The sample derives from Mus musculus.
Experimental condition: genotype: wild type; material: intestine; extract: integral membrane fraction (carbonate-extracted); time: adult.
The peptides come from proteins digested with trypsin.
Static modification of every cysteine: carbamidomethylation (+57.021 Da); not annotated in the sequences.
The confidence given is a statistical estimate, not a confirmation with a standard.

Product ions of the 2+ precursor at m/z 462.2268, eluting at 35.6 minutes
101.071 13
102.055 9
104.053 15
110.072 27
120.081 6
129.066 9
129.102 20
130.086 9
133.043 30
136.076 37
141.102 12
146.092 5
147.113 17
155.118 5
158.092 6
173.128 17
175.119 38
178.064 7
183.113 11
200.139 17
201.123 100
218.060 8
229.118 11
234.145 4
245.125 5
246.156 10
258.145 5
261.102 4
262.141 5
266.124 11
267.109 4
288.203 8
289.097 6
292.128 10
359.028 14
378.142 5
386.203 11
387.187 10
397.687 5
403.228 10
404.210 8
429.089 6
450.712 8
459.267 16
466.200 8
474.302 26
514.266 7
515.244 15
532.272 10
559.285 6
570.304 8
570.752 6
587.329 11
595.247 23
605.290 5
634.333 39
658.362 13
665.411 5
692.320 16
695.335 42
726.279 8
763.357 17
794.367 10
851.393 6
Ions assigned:
201.12 a2
695.34 y5
136.08 immonium Y
129.10 y1-H2O
147.11 y1
515.24 y4-NH3
101.07 immonium Q
386.20 y3-H2O
229.12 b2
532.27 y4
387.19 y3-NH3
130.09 y1-NH3
102.06 immonium E
404.21 y3
514.27 y4-H2O
258.15 y2-H2O
Peptide call: DLYQQEK (prob. 90%)
Formula: C40H62N10O15
Mass error: -0.6 ppm
Share of listed intensity explained: 37%
Backbone bonds with an ion: 4 of 6
From protein: Calcium-transporting ATPase type 2C member 1 (Atp2c1, Q80XR2)
Residues: 507-513
Protein's organism: Mus musculus
Observed mass: 922.439 Da
Residues whose order the peaks leave open: D1-L2, Q5-E6
Probable second peptide in the scan: AGCCSVLR, 2+, precursor 461.72. Ions: b2 129.07, y1 175.12, y2 288.20, b3 289.10, y4 474.30, y5 634.33, y6 794.37